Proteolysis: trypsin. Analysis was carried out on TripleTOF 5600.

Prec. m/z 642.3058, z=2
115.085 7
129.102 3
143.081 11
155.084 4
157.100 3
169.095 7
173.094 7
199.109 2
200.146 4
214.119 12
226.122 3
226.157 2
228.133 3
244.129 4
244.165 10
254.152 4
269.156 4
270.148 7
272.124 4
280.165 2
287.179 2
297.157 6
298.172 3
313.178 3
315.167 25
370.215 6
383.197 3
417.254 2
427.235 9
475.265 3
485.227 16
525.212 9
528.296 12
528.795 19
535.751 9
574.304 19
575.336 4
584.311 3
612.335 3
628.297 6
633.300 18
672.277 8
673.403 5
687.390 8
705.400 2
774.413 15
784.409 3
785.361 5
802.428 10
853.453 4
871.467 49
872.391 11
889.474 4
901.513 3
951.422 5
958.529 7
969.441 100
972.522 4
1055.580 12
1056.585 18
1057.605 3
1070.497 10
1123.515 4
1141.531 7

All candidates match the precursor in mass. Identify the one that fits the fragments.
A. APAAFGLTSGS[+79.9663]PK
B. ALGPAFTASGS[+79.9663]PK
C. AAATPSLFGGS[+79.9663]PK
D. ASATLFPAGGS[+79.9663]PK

Select C (AAATPSLFGGS[+79.9663]PK). b and y ion matches: 2 for A, 1 for B, 14 for C and 2 for D.

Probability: 99%
Fragment assignments: y(9) (969.441), y(9)-H3PO4 (871.467), b(4) (315.167), y(6)-H3PO4 (574.304), p-H2O++ (633.300), y(9)++ (485.227), y(8)-H3PO4 (774.413), b(3) (214.119), b(2) (143.081), y(8) (872.391), y(2) (244.165), y(10) (1070.497), y(5) (525.212), y(5)-H3PO4 (427.235), y(10)++ (535.751), y(6) (672.277), y(7)-H3PO4 (687.390), int(AT) (173.094), a(2) (115.085), y(11) (1141.531), b(4)-H2O (297.157), y(7) (785.361), y(10)-H3PO4 (972.522), int(AAT) (244.129), int(AT-H2O) (155.084), y(11)-H2O (1123.515), y(1)-H2O (129.102), b(7) (612.335), y(2)-H2O (226.157), int(TP) (199.109)